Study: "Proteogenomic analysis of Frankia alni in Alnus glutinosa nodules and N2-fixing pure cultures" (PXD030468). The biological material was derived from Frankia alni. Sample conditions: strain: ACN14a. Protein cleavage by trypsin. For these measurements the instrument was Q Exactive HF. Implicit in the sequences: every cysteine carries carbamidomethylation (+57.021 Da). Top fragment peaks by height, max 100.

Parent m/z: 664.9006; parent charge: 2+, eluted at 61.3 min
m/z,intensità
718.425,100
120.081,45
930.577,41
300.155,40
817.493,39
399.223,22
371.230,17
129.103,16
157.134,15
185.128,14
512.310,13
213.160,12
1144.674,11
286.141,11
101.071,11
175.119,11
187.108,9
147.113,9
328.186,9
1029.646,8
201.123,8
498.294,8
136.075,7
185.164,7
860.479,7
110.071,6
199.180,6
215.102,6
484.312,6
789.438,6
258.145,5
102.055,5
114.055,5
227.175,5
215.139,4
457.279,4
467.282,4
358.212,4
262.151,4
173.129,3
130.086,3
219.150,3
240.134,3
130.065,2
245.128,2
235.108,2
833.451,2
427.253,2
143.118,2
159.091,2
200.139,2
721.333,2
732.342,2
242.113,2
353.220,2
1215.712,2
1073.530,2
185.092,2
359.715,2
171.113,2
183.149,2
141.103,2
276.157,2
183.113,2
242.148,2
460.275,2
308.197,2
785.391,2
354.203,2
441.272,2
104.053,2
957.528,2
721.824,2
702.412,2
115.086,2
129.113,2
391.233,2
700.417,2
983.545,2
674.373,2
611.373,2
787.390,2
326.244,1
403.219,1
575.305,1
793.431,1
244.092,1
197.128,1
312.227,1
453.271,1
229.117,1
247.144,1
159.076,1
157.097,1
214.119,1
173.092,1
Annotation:
- 175.119: y1 +R
- 262.151: y2 +S
- 718.425: y6
- 359.715: y6(2+)
- 817.493: y7 +V
- 930.577: y8 +L
- 1029.646: y9 +V
- 1144.674: y10 +D
- 1215.712: y11 +A
- 185.128: b2 +LA
- 300.155: b3 +D
- 399.223: b4 +V
- 512.310: b5 +L
- 611.373: b6 +V
- 245.128: y2-NH3
- 457.279: y4-NH3
- 700.417: y6-H2O
- 157.134: a2
- 371.230: a4
- 484.312: a5
- 185.164: int VL-CO
- 187.108: int VS
- 197.128: int VP
- 213.160: int VL
- 215.102: int DV
- 286.141: int ADV
- 312.227: int VLV
- 328.186: int DVL
- 358.212: int PFL
- 427.253: int DVLV
- 120.081: immonium F
- 129.113: immonium R
Hits:
#1 LADVLVPFLVSR (99%)
Modifications: none
Calculated monoisotopic mass: 1327.7864 Da
Explained intensity: 70%
Cleavages seen: 8 of 11
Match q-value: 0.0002
Protein: Pup--protein ligase (pafA, Q0RLT2)
Location: 137-148
Organism: Frankia alni
Stretches of unproven order: P7-V10